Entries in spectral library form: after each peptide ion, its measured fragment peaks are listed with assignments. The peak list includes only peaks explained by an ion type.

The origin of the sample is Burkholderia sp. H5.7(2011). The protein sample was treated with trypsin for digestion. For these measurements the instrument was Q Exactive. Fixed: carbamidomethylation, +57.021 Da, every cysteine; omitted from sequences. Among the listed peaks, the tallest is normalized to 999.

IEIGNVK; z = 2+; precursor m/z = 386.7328
72.081:40 <Imm-V>
84.081:37 <Imm-K-NH3>
86.097:999 <Imm-L/I>
87.056:16 <Imm-N>
102.055:27 <Imm-E>
129.102:32 <y1-H2O>
130.087:13 <y1-NH3>
147.113:40 <y1>
172.072:24 <internal GN>
215.139:277 <a2>
243.134:157 <b2>
246.181:49 <y2>
271.141:19 <internal GNV>
285.155:80 <internal IGN>
343.200:15 <y3-NH3>
360.224:24 <y3>
384.225:31 <internal IGNV>
400.220:20 <y4-NH3>
414.197:16 <internal EIGN>
417.245:134 <y4>
530.330:297 <y5>
641.361:47 <y6-H2O>
659.372:132 <y6>
Confidence: confident, 99%

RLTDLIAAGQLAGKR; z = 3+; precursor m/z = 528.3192
115.087:48 <internal AA-CO>
129.066:69 <internal AG>
143.081:52 <internal AA>
175.119:214 <y1>
186.088:74 <internal GQ>
186.124:47 <b3++>
257.126:67 <internal AGQ>
272.683:47 <y5++>
328.200:54 <y6-NH3++>
343.207:94 <y3-NH3>
356.720:91 <b6++>
360.236:139 <y3>
365.221:119 <y7++>
392.239:134 <b7++>
400.739:115 <y8++>
427.757:54 <b8++>
431.272:408 <y4>
436.259:58 <y9++>
486.266:377 <b4>
544.355:360 <y5>
599.350:999 <b5>
672.419:114 <y6>
684.442:87 <a6>
712.434:606 <b6>
729.437:520 <y7>
755.482:76 <a7>
783.470:465 <b7>
800.474:360 <y8>
854.504:135 <b8>
911.535:85 <b9>
1039.594:105 <b10>
Confidence: confident, 99%